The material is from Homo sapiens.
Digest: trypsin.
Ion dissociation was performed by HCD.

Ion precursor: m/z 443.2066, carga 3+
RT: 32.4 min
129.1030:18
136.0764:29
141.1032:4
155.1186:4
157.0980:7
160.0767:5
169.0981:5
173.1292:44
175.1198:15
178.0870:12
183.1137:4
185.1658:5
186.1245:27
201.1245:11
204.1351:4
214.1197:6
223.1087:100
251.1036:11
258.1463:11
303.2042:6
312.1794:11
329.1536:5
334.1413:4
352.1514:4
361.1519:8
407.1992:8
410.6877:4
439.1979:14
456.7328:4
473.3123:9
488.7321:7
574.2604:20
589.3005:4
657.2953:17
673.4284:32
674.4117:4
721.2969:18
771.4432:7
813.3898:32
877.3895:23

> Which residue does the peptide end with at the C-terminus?
The residue is arginine (R).

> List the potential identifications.
1. SYTVGVM(ox)MMHR | 95%

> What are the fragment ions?
VG-CO internal 129.1030; imm Y 136.0764; VG internal 157.0980; TV-CO internal 173.1292; y1 175.1198; TV-H2O internal 183.1137; TV internal 201.1245; a2 223.1087; b2 251.1036; TVG internal 258.1463; y2 312.1794; y5-CH4SO(2+) 329.1536; b3-H2O 334.1413; b3 352.1514; y5(2+) 361.1519; y7-CH4SO(2+) 407.1992; y6(2+) 410.6877; y7(2+) 439.1979; y8-CH4SO(2+) 456.7328; y8(2+) 488.7321; y4 574.2604; b6-H2O 589.3005; y5-CH4SO 657.2953; y5 721.2969; y7-CH4SO 813.3898; y7 877.3895

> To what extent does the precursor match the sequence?
The deviation from the calculated m/z of 443.2034 is +7.3 ppm.